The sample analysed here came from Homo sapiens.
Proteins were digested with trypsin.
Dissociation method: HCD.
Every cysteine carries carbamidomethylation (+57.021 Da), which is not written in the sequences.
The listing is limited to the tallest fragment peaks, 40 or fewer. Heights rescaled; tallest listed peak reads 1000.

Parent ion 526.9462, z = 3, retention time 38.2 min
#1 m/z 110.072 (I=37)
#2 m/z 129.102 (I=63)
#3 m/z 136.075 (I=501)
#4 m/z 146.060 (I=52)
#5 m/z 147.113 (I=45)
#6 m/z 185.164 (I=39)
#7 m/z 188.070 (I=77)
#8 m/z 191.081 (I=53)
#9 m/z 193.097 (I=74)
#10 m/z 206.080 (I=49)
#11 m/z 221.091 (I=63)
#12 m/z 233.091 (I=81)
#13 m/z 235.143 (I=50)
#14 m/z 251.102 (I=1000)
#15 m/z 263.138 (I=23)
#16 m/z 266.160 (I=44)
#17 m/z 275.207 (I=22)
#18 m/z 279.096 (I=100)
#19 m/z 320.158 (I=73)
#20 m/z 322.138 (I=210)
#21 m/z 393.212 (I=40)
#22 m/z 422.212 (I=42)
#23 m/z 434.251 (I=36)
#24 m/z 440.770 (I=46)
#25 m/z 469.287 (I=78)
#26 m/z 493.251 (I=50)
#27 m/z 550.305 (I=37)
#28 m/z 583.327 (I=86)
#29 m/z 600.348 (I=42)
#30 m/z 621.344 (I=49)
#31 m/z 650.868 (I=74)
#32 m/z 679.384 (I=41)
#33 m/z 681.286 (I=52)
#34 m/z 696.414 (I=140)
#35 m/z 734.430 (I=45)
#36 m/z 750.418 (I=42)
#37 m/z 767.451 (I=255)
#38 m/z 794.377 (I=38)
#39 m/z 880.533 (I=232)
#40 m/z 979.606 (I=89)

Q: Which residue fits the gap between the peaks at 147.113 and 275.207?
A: The observed gap, 128.094, agrees with the residue mass of lysine (K), 128.095.

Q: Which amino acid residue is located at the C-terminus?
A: K (lysine).

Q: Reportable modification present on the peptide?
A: No, none to report.

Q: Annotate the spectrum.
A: 147.113: y1 +K, 275.207: y2 +K, 469.287: y4 +GH, 583.327: y5 +N, 696.414: y6 +L, 767.451: y7 +A, 880.533: y8 +L, 440.770: y8++, 979.606: y9 +V, 600.348: y11++ +GY, 650.868: y12++ +T, 434.251: y12+++, 279.096: b2 +DY, 129.102: y1-H2O, 679.384: y6-NH3, 750.418: y7-NH3, 681.286: b6-H2O, 794.377: b7-H2O, 251.102: a2, 193.097: GY-CO internal, 221.091: GY internal, 235.143: YV-CO internal, 263.138: YV internal, 266.160: HK internal, 320.158: GYV internal, 322.138: YTG internal, 422.212: LNGH internal, 110.072: immonium H, 136.075: immonium Y

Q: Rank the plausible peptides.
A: DYTGYVLALNGHKK [firm, 99%]